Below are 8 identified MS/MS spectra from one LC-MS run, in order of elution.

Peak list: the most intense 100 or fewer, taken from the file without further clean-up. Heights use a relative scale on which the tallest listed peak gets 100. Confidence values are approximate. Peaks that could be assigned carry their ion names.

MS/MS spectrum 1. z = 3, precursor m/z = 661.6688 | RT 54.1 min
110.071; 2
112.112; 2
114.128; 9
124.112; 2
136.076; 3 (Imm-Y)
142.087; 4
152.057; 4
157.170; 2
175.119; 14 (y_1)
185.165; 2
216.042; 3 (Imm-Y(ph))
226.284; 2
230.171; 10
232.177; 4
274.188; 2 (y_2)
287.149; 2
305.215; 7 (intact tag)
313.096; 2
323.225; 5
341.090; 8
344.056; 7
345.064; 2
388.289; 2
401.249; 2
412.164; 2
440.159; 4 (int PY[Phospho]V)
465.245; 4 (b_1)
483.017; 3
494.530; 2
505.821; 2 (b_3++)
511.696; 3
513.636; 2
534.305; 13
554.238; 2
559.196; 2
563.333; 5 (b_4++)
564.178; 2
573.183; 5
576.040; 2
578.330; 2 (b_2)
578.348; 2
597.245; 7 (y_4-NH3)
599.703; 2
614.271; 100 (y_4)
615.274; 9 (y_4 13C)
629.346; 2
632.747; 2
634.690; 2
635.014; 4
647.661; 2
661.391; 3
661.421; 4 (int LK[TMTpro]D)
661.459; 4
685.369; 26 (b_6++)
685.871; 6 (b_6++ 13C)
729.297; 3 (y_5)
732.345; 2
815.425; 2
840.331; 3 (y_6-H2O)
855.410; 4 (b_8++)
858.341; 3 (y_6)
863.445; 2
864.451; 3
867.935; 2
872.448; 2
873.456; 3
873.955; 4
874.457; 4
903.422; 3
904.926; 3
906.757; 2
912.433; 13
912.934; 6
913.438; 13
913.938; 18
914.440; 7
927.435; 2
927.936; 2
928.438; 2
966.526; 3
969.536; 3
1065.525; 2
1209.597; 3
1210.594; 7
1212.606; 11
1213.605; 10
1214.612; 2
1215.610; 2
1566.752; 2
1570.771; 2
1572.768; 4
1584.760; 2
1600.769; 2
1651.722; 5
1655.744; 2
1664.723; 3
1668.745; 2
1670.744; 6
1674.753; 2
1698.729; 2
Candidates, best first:
1. [TMTpro]-C[Carbamidomethyl]LK[TMTpro]DEDPY[Phospho]VR	99%
Precursor mass error: +0.8 ppm | Share of listed intensity explained: 41%

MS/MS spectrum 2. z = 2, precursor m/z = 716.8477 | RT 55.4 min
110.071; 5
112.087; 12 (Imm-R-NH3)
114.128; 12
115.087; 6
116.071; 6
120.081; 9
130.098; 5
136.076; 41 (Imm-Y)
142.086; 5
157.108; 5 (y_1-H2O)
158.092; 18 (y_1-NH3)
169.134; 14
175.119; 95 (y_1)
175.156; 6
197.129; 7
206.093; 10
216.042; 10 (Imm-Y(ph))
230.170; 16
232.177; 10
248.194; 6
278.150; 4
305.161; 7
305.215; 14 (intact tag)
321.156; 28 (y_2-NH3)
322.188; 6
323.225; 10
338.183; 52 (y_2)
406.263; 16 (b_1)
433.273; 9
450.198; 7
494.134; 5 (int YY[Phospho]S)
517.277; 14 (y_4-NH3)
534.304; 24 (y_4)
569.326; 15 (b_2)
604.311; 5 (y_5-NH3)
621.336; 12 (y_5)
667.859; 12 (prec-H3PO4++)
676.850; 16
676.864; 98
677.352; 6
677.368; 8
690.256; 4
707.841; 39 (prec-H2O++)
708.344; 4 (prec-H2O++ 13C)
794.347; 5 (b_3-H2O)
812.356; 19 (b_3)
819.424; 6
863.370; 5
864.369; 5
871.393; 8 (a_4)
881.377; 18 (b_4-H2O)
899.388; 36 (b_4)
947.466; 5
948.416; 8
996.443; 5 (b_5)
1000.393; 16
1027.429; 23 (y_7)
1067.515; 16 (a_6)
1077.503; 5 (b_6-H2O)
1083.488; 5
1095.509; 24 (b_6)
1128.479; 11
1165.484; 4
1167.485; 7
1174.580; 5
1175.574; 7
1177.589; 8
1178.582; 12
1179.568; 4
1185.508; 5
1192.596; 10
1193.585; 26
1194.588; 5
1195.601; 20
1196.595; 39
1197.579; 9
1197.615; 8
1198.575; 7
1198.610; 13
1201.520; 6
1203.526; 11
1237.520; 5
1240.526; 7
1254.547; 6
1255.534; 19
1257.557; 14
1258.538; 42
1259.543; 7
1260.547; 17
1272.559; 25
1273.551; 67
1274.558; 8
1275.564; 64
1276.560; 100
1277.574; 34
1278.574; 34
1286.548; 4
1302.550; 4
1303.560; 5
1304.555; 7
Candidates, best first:
1. [TMTpro]-TYY[Phospho]SPVYR	95%
Precursor mass error: +3.4 ppm | Share of listed intensity explained: 36%

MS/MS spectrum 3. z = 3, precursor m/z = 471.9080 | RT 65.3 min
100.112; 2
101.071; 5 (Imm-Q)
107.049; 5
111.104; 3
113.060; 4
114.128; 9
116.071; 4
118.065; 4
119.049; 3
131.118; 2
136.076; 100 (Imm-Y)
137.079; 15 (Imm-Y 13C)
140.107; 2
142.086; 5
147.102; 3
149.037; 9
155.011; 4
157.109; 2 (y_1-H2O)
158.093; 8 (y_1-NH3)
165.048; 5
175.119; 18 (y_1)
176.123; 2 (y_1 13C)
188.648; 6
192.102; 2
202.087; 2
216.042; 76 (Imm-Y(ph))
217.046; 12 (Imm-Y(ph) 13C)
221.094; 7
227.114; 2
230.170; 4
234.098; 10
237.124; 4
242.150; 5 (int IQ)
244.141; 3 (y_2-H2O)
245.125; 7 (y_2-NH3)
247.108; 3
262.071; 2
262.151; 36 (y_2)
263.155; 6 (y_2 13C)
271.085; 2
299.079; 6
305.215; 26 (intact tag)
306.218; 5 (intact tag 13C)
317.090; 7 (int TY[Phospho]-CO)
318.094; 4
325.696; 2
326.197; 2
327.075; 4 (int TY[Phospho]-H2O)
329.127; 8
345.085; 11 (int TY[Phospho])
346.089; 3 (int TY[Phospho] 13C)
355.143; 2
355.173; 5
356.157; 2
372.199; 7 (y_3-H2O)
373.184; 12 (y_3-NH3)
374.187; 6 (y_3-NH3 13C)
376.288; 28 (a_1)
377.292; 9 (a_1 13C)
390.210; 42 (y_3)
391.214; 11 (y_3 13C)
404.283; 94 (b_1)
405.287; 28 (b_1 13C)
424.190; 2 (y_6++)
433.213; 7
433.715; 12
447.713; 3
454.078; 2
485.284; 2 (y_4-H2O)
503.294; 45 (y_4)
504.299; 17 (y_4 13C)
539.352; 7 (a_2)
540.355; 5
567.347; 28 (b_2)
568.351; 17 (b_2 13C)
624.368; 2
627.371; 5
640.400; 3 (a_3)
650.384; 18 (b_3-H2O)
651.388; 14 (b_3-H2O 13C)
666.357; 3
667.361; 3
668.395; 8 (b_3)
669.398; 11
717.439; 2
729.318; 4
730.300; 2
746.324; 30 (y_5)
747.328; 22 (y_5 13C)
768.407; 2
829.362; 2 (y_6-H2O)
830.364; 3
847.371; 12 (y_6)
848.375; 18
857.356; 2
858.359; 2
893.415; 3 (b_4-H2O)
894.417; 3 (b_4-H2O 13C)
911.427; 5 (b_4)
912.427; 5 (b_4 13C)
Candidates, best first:
1. [TMTpro]-VYTY[Phospho]IQSR	99%
Precursor mass error: -0.3 ppm | Share of listed intensity explained: 78%

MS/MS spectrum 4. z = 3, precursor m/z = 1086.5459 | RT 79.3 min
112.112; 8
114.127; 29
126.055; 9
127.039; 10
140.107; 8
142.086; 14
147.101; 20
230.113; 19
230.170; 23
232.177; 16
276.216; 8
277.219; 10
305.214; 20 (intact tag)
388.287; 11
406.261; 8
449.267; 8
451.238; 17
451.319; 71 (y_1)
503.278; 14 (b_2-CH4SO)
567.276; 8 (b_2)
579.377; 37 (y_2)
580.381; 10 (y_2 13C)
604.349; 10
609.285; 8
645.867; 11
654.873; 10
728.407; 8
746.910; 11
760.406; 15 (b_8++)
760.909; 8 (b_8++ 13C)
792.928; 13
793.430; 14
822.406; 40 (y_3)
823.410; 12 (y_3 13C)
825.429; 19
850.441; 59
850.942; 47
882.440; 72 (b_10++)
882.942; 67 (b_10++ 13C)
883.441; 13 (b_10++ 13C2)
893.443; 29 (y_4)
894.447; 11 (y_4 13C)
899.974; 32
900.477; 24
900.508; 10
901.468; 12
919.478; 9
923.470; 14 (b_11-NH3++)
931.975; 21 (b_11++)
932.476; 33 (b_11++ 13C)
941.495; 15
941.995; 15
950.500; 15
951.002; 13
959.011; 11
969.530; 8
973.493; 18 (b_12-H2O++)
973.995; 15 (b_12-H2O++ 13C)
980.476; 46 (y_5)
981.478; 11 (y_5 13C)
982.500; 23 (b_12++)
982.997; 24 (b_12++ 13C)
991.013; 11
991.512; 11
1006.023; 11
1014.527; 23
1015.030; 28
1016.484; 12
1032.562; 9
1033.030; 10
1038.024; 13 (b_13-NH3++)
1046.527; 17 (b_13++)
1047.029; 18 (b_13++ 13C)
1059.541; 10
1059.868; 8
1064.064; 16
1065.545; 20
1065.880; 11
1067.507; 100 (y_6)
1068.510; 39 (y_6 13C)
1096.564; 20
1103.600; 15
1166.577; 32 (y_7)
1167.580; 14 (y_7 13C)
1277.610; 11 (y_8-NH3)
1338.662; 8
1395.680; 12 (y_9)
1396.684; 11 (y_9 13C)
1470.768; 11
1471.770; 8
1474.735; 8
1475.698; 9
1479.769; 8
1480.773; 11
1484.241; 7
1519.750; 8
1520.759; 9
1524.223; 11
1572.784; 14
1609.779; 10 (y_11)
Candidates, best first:
1. [TMTpro]-M[Oxidation]DK[TMTpro]NASTFEDVTQVSSAY[Phospho]QK[TMTpro]	99%
Precursor mass error: +0.4 ppm | Share of listed intensity explained: 50%

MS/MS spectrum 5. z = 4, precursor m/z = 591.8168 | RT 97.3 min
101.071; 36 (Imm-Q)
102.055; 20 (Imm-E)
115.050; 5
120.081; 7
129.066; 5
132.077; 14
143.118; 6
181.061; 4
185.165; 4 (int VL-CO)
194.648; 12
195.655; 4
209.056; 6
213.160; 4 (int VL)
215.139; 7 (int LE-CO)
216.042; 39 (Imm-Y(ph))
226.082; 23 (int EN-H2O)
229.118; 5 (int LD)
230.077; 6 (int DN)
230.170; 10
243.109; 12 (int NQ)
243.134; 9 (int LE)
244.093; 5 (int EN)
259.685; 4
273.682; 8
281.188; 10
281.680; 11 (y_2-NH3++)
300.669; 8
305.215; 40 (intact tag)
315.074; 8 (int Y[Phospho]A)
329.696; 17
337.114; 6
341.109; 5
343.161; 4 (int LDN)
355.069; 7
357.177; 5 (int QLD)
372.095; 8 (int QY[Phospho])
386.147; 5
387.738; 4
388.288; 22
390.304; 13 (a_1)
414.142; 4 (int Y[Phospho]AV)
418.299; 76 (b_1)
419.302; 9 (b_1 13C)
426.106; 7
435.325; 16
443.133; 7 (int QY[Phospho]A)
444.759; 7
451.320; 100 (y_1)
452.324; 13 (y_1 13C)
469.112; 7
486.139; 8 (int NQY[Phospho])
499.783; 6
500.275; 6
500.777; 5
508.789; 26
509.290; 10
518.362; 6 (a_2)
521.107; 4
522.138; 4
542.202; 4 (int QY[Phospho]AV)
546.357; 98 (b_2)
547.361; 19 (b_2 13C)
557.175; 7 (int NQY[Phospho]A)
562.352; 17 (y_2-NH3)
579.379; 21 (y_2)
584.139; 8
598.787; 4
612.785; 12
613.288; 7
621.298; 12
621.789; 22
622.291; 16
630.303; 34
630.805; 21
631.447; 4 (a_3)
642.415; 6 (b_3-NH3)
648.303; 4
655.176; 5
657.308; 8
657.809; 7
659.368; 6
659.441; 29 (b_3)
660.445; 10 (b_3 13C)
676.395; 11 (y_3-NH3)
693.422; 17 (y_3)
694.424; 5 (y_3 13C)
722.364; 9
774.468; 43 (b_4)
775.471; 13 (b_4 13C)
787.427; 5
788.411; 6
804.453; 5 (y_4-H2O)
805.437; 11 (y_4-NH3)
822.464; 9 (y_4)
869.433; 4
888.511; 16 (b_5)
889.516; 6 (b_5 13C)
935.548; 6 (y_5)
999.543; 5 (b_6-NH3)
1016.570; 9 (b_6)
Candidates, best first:
1. [TMTpro]-LQLDNQY[Phospho]AVLENQK[TMTpro]	99%
Precursor mass error: -0.1 ppm | Share of listed intensity explained: 65%

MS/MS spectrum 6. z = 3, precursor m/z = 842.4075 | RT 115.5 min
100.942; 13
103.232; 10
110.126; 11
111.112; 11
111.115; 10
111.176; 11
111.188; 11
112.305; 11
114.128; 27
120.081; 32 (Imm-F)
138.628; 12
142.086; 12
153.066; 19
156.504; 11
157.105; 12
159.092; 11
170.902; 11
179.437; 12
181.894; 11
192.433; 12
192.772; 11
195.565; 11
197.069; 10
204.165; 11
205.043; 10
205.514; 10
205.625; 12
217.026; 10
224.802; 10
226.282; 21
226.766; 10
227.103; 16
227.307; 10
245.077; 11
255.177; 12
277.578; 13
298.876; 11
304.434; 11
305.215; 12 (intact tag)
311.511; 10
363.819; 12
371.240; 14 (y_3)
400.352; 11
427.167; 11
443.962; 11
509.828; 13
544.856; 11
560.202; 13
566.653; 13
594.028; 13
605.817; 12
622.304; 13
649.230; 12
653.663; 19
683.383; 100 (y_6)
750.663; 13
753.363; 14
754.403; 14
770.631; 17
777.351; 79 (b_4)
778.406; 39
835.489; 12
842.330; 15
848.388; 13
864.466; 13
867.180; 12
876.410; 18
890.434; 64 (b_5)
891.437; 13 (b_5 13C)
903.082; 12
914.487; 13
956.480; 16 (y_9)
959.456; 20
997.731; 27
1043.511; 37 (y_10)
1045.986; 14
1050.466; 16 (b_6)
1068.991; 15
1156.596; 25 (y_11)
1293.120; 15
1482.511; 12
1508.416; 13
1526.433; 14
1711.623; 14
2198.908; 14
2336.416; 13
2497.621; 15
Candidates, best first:
1. [TMTpro]-SAY[Phospho]ALC[Carbamidomethyl]TFALSTGDPSQPVR	90%
Precursor mass error: +0.5 ppm | Share of listed intensity explained: 29%

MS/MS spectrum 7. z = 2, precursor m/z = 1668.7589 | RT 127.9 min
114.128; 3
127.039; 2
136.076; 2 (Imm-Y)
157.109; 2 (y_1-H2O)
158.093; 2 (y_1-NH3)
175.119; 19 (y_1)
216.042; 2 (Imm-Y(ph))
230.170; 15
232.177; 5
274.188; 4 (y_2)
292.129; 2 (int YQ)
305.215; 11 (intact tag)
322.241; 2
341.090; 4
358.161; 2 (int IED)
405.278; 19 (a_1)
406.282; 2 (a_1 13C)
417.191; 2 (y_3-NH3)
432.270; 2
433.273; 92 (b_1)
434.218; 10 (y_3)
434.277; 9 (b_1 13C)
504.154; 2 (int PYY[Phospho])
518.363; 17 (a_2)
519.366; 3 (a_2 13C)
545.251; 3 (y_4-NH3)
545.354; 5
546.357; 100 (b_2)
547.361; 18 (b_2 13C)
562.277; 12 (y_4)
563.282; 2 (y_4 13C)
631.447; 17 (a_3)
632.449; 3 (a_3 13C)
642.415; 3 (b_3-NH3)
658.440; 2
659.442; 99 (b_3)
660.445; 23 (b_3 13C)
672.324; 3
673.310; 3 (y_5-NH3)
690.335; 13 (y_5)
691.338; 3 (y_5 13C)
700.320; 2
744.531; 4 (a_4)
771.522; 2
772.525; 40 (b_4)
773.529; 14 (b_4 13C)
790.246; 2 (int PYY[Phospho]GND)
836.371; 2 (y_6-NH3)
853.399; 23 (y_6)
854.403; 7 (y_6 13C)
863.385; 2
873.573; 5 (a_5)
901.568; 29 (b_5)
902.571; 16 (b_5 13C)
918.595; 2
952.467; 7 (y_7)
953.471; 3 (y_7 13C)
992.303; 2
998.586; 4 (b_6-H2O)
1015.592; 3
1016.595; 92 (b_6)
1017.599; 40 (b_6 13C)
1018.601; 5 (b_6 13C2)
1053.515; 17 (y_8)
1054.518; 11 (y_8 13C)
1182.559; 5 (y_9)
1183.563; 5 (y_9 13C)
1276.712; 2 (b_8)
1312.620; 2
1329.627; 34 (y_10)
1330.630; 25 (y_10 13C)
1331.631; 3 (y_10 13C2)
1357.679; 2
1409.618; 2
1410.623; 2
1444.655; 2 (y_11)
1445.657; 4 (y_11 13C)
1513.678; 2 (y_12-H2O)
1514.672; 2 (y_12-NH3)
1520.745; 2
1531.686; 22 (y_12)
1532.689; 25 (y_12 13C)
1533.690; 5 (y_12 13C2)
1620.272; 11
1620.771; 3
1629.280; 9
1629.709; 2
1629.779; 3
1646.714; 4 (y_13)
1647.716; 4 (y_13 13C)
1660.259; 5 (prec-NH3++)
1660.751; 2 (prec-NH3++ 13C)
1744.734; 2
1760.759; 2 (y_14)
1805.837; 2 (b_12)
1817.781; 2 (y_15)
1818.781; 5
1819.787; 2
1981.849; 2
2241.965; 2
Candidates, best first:
1. [TMTpro]-QLIIEDPYY[Phospho]GNDSDFETVYQQC[Carbamidomethyl]VR	90%
2. [TMTpro]-QLIIEDPY[Phospho]YGNDSDFETVYQQC[Carbamidomethyl]VR	5%
Precursor mass error: +0.4 ppm | Share of listed intensity explained: 90%

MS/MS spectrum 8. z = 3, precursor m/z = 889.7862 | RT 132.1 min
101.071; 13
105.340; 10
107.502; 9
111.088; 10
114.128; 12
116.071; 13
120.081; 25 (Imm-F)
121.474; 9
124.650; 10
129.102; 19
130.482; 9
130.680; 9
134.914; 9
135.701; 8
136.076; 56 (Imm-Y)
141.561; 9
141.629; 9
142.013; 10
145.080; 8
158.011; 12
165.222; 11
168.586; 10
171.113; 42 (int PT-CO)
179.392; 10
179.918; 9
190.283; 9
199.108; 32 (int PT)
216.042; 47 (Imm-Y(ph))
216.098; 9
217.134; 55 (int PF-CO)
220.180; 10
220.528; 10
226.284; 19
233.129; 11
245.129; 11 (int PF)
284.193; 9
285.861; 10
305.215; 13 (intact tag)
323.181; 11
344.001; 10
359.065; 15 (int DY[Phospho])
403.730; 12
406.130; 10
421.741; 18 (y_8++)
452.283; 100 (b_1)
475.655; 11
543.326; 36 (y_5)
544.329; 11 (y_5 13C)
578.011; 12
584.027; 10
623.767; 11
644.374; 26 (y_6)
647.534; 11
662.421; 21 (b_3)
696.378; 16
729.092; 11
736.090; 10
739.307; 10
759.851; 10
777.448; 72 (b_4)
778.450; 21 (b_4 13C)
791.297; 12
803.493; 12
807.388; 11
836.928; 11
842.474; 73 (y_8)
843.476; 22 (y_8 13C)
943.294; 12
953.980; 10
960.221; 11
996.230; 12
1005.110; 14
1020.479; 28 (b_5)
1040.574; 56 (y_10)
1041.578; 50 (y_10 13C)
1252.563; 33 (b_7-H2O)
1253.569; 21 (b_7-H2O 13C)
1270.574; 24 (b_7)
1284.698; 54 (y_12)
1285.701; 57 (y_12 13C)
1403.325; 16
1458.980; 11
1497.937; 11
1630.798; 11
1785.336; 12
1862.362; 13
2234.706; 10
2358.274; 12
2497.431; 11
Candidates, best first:
1. [TMTpro]-FPLDY[Phospho]YSIPFPTPTTPLTGR	98%
Precursor mass error: +0.4 ppm | Share of listed intensity explained: 60%

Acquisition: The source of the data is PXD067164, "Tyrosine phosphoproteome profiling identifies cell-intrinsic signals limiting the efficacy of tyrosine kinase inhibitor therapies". Sample species: Homo sapiens. Experimental condition: material: cultured cancer cells; medium: RPMI-1640 with 10% FBS; extract: phosphotyrosine peptide immunoprecipitation then Fe-NTA enrichment. The protease here was trypsin. The spectra come from Orbitrap Exploris 480, and fragmentation was by HCD.